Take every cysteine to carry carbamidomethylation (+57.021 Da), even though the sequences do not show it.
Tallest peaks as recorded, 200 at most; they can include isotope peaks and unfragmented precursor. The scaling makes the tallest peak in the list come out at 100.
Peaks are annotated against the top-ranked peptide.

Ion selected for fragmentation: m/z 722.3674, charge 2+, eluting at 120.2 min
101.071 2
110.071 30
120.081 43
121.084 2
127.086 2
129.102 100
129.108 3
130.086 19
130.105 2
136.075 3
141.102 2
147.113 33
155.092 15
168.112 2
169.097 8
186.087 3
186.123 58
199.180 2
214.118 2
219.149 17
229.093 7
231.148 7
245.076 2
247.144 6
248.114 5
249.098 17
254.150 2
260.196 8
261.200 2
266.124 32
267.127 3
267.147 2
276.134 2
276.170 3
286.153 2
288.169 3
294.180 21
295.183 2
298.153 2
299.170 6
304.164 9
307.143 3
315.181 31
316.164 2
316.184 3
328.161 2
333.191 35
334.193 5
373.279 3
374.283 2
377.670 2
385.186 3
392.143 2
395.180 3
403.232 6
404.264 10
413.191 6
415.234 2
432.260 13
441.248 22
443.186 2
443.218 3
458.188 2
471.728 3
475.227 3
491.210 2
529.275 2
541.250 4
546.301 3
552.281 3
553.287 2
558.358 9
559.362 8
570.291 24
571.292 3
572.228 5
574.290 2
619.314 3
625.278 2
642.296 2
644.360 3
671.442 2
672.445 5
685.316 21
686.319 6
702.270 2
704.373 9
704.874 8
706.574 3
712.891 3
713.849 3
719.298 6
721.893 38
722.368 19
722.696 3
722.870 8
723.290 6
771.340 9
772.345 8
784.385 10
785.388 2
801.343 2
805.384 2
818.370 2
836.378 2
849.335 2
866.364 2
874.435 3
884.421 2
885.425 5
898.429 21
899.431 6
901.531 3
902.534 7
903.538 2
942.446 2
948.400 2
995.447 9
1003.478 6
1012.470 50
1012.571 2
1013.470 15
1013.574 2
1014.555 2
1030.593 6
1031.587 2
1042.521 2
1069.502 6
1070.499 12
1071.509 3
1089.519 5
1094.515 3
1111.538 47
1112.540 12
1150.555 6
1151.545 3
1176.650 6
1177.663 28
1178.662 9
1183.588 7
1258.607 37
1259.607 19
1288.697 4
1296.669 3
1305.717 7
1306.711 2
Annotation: 147.113 -> y1 +K | 294.180 -> y2 +F | 441.248 -> y3 +F | 570.291 -> y4 +E | 685.316 -> y5 +D | 784.385 -> y6 +V | 898.429 -> y7 +N | 1012.470 -> y8 +N | 1111.538 -> y9 +V | 1258.607 -> y10 +F | 186.123 -> b2 +GK | 333.191 -> b3 +F | 432.260 -> b4 +V | 546.301 -> b5 +N | 874.435 -> b8 +NVD | 1003.478 -> b9 +E | 1150.555 -> b10 +F | 129.102 -> y1-H2O | 130.086 -> y1-NH3 | 276.170 -> y2-H2O | 552.281 -> y4-H2O | 995.447 -> y8-NH3 | 1094.515 -> y9-NH3 | 168.112 -> b2-H2O | 169.097 -> b2-NH3 | 315.181 -> b3-H2O | 316.164 -> b3-NH3 | 415.234 -> b4-NH3 | 529.275 -> b5-NH3 | 404.264 -> a4 | 713.849 -> precursor-NH3(2+) | 722.368 -> precursor(2+) | 214.118 -> internal VN | 219.149 -> internal FV-CO | 229.093 -> internal NN | 245.076 -> internal DE | 247.144 -> internal FV | 328.161 -> internal VNN | 392.143 -> internal DEF | 443.186 -> internal NNVD | 458.188 -> internal NVDE | 475.227 -> internal FVNN | 491.210 -> internal VDEF | 120.081 -> imm. F | 121.084 -> imm. F+i | 130.105 -> y1-H2O+i | 295.183 -> y2+i | 316.184 -> b3-H2O+i | 334.193 -> b3+i | 553.287 -> y4-H2O+i | 571.292 -> y4+i | 686.319 -> y5+i | 722.870 -> precursor(2+)+i | 785.388 -> y6+i | 899.431 -> y7+i | 1013.470 -> y8+i | 1112.540 -> y9+i | 1259.607 -> y10+i
What it could be:
#1 GKFVNNVDEFFK, confident, 99%
Mods: none | Elemental formula: C68H98N16O19 | Calculated mass: 1442.7194 Da | Share of listed intensity explained: 63% | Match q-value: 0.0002 | Measured neutral mass: 1442.720 Da
Another precursor seems to contribute: HQFQTEIGQLLK/2 at m/z 721.39, with 260.196 -> y2 | 266.124 -> b2 | 373.279 -> y3 | 413.191 -> b3 | 541.250 -> b4 | 558.358 -> y5 | 642.296 -> b5 | 671.442 -> y6 | 771.340 -> b6 | 884.421 -> b7 | 901.531 -> y8 | 1069.502 -> b9

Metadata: Conditions of this sample: organism: microbial mat metagenome (Epsilon- and Gammaproteobacteria); material: filamentous microbial biofilm; setting: shallow-water marine gas vent, about 3 m depth; extract: total protein, Laemmli buffer and urea, in-gel trypsin digest; method: label-free nanoLC-MS/MS, C18, Q Exactive HF, data-dependent acquisition. Digestion enzyme: trypsin.